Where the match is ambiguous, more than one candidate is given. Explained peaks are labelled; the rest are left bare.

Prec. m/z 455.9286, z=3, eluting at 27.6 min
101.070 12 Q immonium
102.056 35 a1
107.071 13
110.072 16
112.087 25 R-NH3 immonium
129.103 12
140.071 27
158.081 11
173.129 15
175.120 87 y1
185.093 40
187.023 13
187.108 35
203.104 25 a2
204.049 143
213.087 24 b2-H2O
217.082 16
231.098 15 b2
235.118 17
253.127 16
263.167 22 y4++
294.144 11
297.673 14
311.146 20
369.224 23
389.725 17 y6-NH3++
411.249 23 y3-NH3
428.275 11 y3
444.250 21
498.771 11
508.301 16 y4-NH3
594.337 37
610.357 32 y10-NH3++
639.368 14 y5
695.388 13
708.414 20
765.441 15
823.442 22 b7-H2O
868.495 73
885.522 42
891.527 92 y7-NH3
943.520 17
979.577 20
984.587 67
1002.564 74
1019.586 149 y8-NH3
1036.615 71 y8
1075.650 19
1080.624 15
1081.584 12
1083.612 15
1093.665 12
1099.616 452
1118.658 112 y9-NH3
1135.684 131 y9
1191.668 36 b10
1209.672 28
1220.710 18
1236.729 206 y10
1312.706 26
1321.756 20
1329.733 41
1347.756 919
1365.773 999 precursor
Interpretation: ETVQLRNPPRR (confidence 0.99)
Molecular formula: C57H100N22O17
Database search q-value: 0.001
Order taken from the database: Q4-R6, P9-R10

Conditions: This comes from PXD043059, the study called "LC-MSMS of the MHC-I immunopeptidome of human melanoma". Origin (species): Homo sapiens. Sample details: extract: MHC class I immunoprecipitated peptides. Digestion enzyme: none used. Instrument for these spectra: orbitrap.